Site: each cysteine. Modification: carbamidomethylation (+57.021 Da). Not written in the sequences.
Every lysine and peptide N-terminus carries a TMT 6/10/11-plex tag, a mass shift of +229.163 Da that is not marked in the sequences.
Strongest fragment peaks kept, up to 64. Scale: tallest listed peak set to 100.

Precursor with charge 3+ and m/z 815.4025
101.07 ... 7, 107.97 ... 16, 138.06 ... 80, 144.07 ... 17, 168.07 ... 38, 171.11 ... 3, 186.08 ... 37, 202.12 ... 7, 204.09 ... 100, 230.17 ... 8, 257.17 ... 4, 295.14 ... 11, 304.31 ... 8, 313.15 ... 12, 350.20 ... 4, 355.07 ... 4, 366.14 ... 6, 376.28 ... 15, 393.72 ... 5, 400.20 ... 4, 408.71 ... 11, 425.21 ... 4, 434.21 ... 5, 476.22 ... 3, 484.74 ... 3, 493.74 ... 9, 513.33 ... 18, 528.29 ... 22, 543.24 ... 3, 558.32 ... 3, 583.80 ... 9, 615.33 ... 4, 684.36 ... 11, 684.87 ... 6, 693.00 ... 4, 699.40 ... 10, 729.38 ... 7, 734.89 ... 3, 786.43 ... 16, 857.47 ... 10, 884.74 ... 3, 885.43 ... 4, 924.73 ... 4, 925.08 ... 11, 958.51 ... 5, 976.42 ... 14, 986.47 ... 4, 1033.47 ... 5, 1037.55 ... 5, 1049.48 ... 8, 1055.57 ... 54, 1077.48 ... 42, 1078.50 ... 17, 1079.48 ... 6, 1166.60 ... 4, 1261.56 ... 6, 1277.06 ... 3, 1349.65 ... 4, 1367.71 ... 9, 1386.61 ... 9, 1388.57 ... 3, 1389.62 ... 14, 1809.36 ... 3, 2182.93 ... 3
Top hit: SGPSGNSCTPSQPTASGEHK, probability 99%
Formula: C94[13C]8H164N28[15N]2O37S; Calculated monoisotopic mass: 2443.1803 Da; Mass error: +2.2 ppm; Explained intensity: 43%; Measured neutral mass: 2443.186 Da; Order not fixed by the main ion series: S1-G5, S7-C8, P10-S11, G17-E18
Ions assigned: 101.07 -> imm Q, 230.17 -> tag ion, 257.17 -> y2++, 295.14 -> int(PSQ-H2O), 313.15 -> int(PSQ), 350.20 -> y4++, 376.28 -> y1, 393.72 -> y5++, 513.33 -> y2, 528.29 -> y8++, 543.24 -> int(PTASGE), 583.80 -> y9-NH3++, 615.33 -> b5, 684.36 -> y11++, 699.40 -> y4, 729.38 -> b6, 734.89 -> y12++, 786.43 -> y5, 857.47 -> y6, 958.51 -> y7, 976.42 -> b8, 1037.55 -> y8-H2O, 1049.48 -> a9, 1055.57 -> y8, 1077.48 -> b9, 1166.60 -> y9-NH3, 1261.56 -> b11, 1367.71 -> y11, 1389.62 -> b12

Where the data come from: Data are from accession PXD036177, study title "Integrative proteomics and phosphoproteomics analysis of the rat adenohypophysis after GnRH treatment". Source organism: Rattus norvegicus. Sample conditions: material: adenohypophysis; multiplexed conditions: negative control and GnRH (gonadorelin) treated. The digestion used trypsin. Instrument = Q Exactive HF; fragmentation = HCD.